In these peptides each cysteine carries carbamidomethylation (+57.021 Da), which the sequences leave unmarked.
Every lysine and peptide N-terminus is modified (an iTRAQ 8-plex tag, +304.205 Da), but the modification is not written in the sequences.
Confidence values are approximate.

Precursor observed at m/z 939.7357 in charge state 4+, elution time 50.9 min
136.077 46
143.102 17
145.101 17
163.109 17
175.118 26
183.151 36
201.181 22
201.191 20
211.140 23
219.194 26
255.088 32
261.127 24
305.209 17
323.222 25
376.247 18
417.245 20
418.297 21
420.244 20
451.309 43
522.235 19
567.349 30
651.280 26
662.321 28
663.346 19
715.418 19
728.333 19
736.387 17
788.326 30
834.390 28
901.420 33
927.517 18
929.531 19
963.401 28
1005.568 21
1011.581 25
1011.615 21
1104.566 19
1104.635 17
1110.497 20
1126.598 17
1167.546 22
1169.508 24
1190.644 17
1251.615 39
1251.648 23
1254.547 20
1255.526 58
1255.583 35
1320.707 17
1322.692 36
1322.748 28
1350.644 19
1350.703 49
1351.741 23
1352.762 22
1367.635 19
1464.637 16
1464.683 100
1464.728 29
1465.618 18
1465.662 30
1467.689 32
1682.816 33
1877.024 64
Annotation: {"y(1) +R": 175.118, "y(4) +MSE": 522.235, "y(5) +E": 651.280, "y(6) +H": 788.326, "y(7) +L": 901.420, "y(19)++": 1110.497, "b(1) +D": 420.244, "b(6)": 927.517}
What it could be:
#1 DIVASHLVSGRPVDDEGVEDAFELLHEMSER, probability 90%
Mods: only the fixed ones; Formula: C154[13C]7H255N44[15N]O56S; Error: +19.2 ppm; Explained intensity: 11%; Bonds covered: 8 of 30; Protein's organism: Arachis hypogaea; Neutral mass: 3754.914 Da; Order not fixed by the main ion series: I2-H6, L7-P12, V13-L24, M28-E30

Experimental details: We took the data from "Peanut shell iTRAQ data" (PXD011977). Taxonomy: Arachis hypogaea. Sample details: run type: fraction series; material: shell; extract: high-pH reversed-phase peptide fraction; itraq channels: mixed treatment conditions. Proteins were digested with trypsin. Source instrument: TripleTOF 5600.